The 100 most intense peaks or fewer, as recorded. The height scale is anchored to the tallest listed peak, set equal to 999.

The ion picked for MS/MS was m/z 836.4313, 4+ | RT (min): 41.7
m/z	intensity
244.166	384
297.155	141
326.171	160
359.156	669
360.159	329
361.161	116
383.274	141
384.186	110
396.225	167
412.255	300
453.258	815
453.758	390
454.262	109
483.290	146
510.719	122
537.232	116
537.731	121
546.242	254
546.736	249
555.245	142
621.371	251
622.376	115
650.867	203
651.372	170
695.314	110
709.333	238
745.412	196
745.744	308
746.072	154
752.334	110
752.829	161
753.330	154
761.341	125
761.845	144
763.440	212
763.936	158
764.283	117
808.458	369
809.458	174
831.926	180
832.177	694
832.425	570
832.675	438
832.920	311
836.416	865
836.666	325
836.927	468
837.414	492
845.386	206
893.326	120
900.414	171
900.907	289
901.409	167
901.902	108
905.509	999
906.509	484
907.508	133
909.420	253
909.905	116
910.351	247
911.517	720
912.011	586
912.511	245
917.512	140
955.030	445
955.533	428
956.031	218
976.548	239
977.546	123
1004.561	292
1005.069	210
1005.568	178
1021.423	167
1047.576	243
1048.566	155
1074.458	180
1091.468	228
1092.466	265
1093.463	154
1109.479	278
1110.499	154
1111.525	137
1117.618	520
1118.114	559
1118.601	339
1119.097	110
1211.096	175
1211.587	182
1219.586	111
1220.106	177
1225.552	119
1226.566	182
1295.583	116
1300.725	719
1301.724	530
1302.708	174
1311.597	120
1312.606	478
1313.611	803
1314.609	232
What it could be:
1. QEQHEEEKAPEVSPAQPKPGVAAPPEVAPAPK	firm
Formula: C147H232N40O49
Intensity explained: 70%
Cleavages seen: 15 of 31
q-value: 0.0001
Protein match: Protein PRRC2C (Prrc2c, Q3TLH4)
Location: 90-121
Observed mass: 3341.696 Da
Matched peaks: y2 (244.166), PAQ internal (297.155), PEV internal (326.171), SPAQ internal (384.186), y8-NH3²⁺ (396.225), y4 (412.255), y9²⁺ (453.258), y9²⁺ isotope (453.758), y9²⁺ 2nd isotope (454.262), y5 (483.290), b8-H2O²⁺ (510.719), b9-H2O²⁺ (546.242), b9-NH3²⁺ (546.736), b9²⁺ (555.245), y14²⁺ (650.867), y14²⁺ isotope (651.372), y23³⁺ (745.412), y23³⁺ isotope (745.744), y23³⁺ 2nd isotope (746.072), b13-H2O²⁺ (752.334), b13-NH3²⁺ (752.829), b13-NH3²⁺ isotope (753.330), b13²⁺ (761.341), b13²⁺ isotope (761.845), y16²⁺ (763.440), y16²⁺ isotope (763.936), b6-NH3 (764.283), y8 (808.458), y8 isotope (809.458), precursor-H2O⁴⁺ (831.926), precursor-NH3⁴⁺ (832.177), precursor-NH3⁴⁺ isotope (832.425), precursor-NH3⁴⁺ 2nd isotope (832.675), precursor-NH3⁴⁺ 3rd isotope (832.920), b15²⁺ (845.386), b7-NH3 (893.326), b16-H2O²⁺ (900.414), b16-NH3²⁺ (900.907), b16-NH3²⁺ isotope (901.409), y9 (905.509), y9 isotope (906.509), y9 2nd isotope (907.508), b16²⁺ (909.420), b7 (910.351), y19²⁺ (911.517), y19²⁺ isotope (912.011), y19²⁺ 2nd isotope (912.511), y20²⁺ (955.030), y20²⁺ isotope (955.533), y20²⁺ 2nd isotope (956.031), y10 (976.548), y10 isotope (977.546), y21²⁺ (1004.561), y21²⁺ isotope (1005.069), y21²⁺ 2nd isotope (1005.568), b8-NH3 (1021.423), y11 (1047.576), b9-H2O (1091.468), b9-NH3 (1092.466), b9-NH3 isotope (1093.463), b9 (1109.479), y23²⁺ (1117.618), y23²⁺ isotope (1118.114), b23-NH3²⁺ (1211.096), b23-NH3²⁺ isotope (1211.587), b23²⁺ (1219.586), y14 (1300.725), y14 isotope (1301.724)

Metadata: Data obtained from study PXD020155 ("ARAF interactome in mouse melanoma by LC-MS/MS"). Species sampled: Mus musculus. The sample: strain: NRAS-mutated mouse melanoma cells; material: cultured melanoma cells; medium: HAM F-12 with 10% fetal bovine serum; extract: anti-ARAF immunoprecipitation, on-bead tryptic digest. enzyme=trypsin. Measured on Q Exactive HF-X (HCD).